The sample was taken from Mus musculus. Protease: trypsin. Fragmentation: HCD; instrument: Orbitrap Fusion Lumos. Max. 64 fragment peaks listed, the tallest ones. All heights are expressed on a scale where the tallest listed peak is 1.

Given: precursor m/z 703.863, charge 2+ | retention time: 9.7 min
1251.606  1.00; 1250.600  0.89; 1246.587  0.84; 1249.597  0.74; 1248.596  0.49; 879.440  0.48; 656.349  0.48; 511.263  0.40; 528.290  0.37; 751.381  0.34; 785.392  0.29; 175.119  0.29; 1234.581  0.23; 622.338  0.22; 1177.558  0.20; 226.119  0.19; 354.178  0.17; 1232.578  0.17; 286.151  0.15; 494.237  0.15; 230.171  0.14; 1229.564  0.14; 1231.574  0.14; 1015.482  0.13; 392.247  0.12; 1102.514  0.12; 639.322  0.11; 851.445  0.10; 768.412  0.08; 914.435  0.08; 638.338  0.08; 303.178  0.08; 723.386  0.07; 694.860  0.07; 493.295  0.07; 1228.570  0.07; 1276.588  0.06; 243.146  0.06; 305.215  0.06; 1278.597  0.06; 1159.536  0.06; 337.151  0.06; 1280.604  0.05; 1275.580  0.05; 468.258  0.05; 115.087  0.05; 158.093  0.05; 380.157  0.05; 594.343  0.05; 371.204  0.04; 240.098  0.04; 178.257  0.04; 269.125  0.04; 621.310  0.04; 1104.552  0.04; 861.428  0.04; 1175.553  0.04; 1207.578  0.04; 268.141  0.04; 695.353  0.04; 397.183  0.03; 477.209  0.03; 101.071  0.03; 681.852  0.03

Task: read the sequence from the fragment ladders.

Precursor: m/z 703.863; charge: 2+; neutral mass: 1405.711 Da.

Start at 19.018 (water plus a proton) and follow the y series from the C-terminus:
y1 175.119: +156.101 = R
y2 303.178: +128.059 = Q
y4 528.290: +225.112 = a gap, perhaps P + Q
y5 656.349: +128.059 = Q
y6 785.392: +129.043 = E
y7 914.435: +129.043 = E
y8 1015.482: +101.047 = T
Beyond the last y ion, up to the whole peptide (MH+): 391.24 = S with the terminal +304.21

Beginning at a proton (1.007), read the b ions from the N-terminus:
b1 392.247: +391.240 = S with the terminal +304.21
b2 493.295: +101.048 = T
b3 622.338: +129.043 = E
b4 751.381: +129.043 = E
b5 879.440: +128.059 = Q
b7 1104.552: +225.112 = a gap, perhaps P + Q
From the final b ion to the whole peptide (MH+ minus water): 284.16 = a gap, perhaps Q + R

These steps get as far as [TMTpro]-STEEQ[225.112 Da]QR, leaving the gaps open.

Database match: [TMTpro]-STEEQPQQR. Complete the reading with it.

Gap 225.112 -> PQ (225.111)
Whole peptide: calculated 1405.712 Da, measured 1405.711.

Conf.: 0.99
Identified fragments:
101.071 imm(Q)
158.093 y1-NH3
175.119 y1
286.151 y2-NH3
303.178 y2
305.215 whole tag
354.178 internal-QPQ
392.247 b1
493.295 b2
511.263 y4-NH3
528.290 y4
594.343 a3
622.338 b3
639.322 y5-NH3
656.349 y5
694.860 parent-H2O^2+
695.353 parent-NH3^2+
723.386 a4
751.381 b4
785.392 y6
851.445 a5
861.428 b5-H2O
879.440 b5
914.435 y7
1015.482 y8
1104.552 b7